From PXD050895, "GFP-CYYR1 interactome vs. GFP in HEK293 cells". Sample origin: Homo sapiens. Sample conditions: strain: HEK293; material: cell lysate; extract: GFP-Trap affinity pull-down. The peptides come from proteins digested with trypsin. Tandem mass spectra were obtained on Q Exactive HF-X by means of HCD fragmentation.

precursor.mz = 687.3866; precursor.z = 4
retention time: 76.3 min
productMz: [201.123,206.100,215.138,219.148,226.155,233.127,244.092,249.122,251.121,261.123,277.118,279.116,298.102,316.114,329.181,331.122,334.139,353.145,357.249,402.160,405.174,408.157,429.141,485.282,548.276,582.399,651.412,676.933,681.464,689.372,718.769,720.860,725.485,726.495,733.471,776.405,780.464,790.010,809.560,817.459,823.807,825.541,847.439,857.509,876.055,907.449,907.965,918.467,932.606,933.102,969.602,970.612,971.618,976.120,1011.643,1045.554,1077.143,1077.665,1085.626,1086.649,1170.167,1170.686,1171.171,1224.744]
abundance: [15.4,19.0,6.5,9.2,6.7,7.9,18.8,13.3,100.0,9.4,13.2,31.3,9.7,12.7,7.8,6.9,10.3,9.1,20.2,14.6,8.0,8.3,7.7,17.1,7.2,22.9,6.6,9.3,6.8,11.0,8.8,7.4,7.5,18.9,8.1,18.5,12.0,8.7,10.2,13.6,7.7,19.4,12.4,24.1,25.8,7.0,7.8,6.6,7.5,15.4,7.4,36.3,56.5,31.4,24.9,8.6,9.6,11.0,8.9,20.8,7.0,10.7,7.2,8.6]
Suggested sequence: MFEGEMASLTAILKTNTVKVPKPIK (0.99)
Modified residues: none | Chemical formula: C124H212N30O35S2 | Monoisotopic mass: 2745.5173 Da | Mass error: +0.0 ppm | Backbone bonds with an ion: 16 of 24 | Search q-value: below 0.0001 | Order not shown by the fragments: M1-F2, G4-E5, T15-V18, P21-K22, P23-K25
Matched peaks:
251.121  a2
279.116  b2
298.102  internal-EGE-H2O
316.114  internal-EGE
334.139  internal-FEG
357.249  y3
408.157  b3
582.399  y5
676.933  y12++
681.464  y6
689.372  b19+++
733.471  y13++
780.464  y22+++
790.010  y14++
809.560  y7
825.541  y15++
876.055  y16++
932.606  y17++
933.102  y17++ isotope
976.120  y18++
1011.643  y19++
1077.143  y20++
1224.744  y11